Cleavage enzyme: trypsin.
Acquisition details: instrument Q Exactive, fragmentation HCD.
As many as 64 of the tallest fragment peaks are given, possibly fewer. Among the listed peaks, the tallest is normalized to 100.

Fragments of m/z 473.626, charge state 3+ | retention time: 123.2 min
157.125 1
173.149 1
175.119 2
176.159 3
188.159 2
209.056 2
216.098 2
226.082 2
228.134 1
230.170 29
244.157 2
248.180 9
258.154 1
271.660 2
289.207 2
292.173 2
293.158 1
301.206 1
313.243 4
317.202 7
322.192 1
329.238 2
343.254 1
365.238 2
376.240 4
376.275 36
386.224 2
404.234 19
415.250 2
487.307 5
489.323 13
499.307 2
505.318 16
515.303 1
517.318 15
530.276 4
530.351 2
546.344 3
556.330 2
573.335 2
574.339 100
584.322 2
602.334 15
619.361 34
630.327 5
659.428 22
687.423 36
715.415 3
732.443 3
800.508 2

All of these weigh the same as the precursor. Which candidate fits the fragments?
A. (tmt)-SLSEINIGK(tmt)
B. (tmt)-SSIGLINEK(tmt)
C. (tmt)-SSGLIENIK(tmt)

Choose B, (tmt)-SSIGLINEK(tmt).

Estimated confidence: 0.99
Peak identities:
int. IN: 228.134
intact tag: 230.170
y2-H2O++: 244.157
a1: 289.207
b1: 317.202
a2: 376.240
y1: 376.275
b2-H2O: 386.224
b2: 404.234
y2-H2O: 487.307
a3: 489.323
b3-H2O: 499.307
y2: 505.318
b3: 517.318
a4: 546.344
b4-H2O: 556.330
b4: 574.339
y3-NH3: 602.334
y3: 619.361
a5: 659.428
b5: 687.423
y4-NH3: 715.415
y4: 732.443
b6: 800.508